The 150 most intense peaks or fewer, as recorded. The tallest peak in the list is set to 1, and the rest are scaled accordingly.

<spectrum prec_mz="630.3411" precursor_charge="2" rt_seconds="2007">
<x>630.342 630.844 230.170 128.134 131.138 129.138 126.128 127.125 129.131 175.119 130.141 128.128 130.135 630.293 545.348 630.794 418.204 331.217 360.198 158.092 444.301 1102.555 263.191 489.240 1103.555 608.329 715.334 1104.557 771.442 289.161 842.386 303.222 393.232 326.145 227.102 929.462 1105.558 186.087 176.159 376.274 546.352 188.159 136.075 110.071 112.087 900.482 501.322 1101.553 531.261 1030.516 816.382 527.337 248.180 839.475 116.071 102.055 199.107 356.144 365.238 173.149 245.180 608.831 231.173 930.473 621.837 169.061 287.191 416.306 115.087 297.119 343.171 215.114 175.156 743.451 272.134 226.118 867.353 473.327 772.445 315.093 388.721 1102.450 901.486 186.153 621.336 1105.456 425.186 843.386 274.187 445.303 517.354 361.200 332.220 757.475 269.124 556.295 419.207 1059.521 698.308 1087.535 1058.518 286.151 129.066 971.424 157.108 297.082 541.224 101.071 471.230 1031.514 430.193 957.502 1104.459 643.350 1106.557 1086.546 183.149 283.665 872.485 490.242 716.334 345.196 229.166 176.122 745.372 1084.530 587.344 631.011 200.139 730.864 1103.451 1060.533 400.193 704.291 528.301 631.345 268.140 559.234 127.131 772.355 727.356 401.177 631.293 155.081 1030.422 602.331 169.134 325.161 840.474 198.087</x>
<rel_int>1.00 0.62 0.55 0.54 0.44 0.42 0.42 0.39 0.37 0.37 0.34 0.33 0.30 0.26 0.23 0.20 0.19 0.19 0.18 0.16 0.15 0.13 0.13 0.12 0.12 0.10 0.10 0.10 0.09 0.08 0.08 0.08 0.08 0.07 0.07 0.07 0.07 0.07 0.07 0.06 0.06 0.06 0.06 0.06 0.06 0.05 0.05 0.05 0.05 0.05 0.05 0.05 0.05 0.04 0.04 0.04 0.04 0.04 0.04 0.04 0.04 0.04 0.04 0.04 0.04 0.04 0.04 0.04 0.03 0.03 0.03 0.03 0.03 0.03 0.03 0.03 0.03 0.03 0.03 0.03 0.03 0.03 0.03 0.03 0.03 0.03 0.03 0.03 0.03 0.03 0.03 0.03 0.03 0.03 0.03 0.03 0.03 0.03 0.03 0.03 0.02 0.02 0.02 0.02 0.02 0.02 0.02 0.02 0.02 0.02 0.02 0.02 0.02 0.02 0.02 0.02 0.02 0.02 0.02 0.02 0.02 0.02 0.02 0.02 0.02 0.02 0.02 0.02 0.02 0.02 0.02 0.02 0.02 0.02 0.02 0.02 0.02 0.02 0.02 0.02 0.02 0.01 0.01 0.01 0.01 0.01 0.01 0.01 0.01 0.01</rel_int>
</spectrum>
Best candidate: [+229.1629]-TLTPEEGQR (confidence 0.99)
Modified residues: a TMT 6/10/11-plex tag on the N-terminus
Elemental formula: C50[13C]4H91N14[15N]O19
Explained intensity: 68%
Cleavages seen: 7 of 8
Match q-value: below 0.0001
Observed mass: 1258.668 Da
Peak labels: 175.119 -> y1, 360.198 -> y3, 489.240 -> y4, 715.334 -> y6, 816.382 -> y7, 929.462 -> y8, 331.217 -> b1, 444.301 -> b2, 545.348 -> b3, 771.442 -> b5, 900.482 -> b6, 957.502 -> b7, 157.108 -> y1-H2O, 158.092 -> y1-NH3, 286.151 -> y2-NH3, 343.171 -> y3-NH3, 471.230 -> y4-H2O, 698.308 -> y6-NH3, 527.337 -> b3-H2O, 303.222 -> a1, 416.306 -> a2, 517.354 -> a3, 743.451 -> a5, 872.485 -> a6, 621.336 -> precursor-H2O++, 630.342 -> precursor++, 356.144 -> PEE internal, 541.224 -> PEEGQ internal, 101.071 -> immonium Q, 102.055 -> immonium E, 112.087 -> immonium R-NH3, 230.170 -> intact tag, 126.128 -> tag reporter, 127.125 -> tag reporter, 127.131 -> tag reporter, 128.128 -> tag reporter, 128.134 -> tag reporter, 129.131 -> tag reporter, 129.138 -> tag reporter, 130.135 -> tag reporter, 130.141 -> tag reporter, 131.138 -> tag reporter, 176.122 -> y1 isotope, 231.173 -> intact tag isotope, 332.220 -> b1 isotope, 361.200 -> y3 isotope, 445.303 -> b2 isotope, 490.242 -> y4 isotope, 546.352 -> b3 isotope, 621.837 -> precursor-H2O++ isotope, 630.844 -> precursor++ isotope, 631.345 -> precursor++ 2nd isotope, 716.334 -> y6 isotope, 772.445 -> b5 isotope, 901.486 -> b6 isotope, 930.473 -> y8 isotope

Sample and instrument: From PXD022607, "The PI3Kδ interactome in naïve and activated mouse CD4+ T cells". The sample under study is from Mus musculus. Protein digestion was performed with trypsin. Fragment spectra were generated by HCD and measured on Q Exactive Plus.